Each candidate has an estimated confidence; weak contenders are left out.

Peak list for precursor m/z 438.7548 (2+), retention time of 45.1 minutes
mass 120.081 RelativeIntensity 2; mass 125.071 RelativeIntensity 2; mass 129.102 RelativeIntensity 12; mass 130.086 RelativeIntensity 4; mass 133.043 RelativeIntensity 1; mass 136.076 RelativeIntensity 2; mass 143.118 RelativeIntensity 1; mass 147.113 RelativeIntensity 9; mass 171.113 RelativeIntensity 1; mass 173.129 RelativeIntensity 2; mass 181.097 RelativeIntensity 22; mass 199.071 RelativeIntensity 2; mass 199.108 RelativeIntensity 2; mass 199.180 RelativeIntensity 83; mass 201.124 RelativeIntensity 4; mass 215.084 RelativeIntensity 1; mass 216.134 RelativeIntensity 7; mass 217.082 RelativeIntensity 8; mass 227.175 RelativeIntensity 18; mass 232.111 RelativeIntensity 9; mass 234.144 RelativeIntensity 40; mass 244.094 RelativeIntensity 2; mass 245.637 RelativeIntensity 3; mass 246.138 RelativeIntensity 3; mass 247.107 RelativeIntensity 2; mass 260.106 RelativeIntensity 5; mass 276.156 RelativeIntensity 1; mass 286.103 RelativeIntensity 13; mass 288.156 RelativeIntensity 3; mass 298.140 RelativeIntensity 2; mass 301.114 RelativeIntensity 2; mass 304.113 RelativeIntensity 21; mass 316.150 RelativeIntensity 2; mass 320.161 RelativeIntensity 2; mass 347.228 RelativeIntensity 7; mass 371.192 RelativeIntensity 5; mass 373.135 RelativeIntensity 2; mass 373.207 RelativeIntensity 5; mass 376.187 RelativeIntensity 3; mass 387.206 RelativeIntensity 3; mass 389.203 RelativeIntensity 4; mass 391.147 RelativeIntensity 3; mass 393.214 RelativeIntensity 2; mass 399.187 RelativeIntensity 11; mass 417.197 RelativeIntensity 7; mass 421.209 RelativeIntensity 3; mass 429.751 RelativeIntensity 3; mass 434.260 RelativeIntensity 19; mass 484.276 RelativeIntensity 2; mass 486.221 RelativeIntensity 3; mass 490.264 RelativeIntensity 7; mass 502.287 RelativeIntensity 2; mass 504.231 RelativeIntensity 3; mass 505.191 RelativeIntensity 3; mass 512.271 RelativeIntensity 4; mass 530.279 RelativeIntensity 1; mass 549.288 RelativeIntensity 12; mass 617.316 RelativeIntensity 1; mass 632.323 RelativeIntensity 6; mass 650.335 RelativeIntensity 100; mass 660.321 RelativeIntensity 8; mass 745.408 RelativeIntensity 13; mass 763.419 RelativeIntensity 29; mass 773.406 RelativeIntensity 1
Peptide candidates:
1. LLTDSISK | 0.99
Modified residues: none
Formula: C38H69N9O14
Calculated mass: 875.4964 Da
Matched intensity: 77%
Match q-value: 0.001
Peptide ends: one end was not made by the enzyme
What each peak is:
129.102,y1-H2O+
130.086,y1-NH3+
147.113,y1+
173.129,internal SI-CO
199.071,internal TD-H2O
199.180,a2+
201.124,internal SI
216.134,y2-H2O+
217.082,internal TD
227.175,b2+
234.144,y2+
286.103,internal TDS-H2O
288.156,internal SIS
298.140,internal DSI-H2O
304.113,internal TDS
316.150,internal DSI
347.228,y3+
373.207,y7-H2O++
417.197,internal LTDS
429.751,p-H2O++
434.260,y4+
502.287,a5+
512.271,b5-H2O+
530.279,b5+
549.288,y5+
632.323,y6-H2O+
650.335,y6+
745.408,y7-H2O+
763.419,y7+

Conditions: Cleaved with trypsin. Acquisition: HCD on Orbitrap Exploris 480.